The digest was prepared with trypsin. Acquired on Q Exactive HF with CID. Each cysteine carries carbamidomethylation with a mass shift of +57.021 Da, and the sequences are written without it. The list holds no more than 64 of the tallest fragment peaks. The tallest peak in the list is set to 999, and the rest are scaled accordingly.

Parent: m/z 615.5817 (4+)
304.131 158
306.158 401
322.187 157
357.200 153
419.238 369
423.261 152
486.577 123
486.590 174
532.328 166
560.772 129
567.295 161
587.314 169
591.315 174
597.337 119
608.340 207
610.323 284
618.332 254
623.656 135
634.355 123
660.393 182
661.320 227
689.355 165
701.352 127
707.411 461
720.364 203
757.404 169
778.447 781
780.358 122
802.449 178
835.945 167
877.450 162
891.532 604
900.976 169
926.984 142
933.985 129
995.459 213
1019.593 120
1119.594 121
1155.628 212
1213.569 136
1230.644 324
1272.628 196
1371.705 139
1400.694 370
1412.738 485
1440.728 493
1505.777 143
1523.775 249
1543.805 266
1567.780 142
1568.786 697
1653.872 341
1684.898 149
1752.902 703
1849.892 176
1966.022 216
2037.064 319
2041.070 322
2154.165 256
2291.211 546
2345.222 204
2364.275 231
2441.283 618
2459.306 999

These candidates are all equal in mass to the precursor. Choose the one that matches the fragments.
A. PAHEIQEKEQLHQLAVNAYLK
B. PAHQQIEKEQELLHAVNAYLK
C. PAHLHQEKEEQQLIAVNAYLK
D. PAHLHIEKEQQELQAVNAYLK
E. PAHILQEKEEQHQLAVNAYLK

The answer is PAHILQEKEEQHQLAVNAYLK, option E.

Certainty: 0.99
Assignments:
2459.306	precursor
778.447	y7
1752.902	b15
1568.786	b13
891.532	y8
2291.211	y19
1440.728	b12
1412.738	a12
707.411	y6
306.158	b3
419.238	b4
1653.872	y14-NH3
2041.070	y17
2037.064	b18
2154.165	y18
1966.022	b17
608.340	y5
2345.222	y20-NH3
660.393	b6
591.315	y5-NH3
835.945	y14²⁺
532.328	b5
322.187	b6-NH3²⁺
423.261	y3
634.355	y11-NH3²⁺
1019.593	y9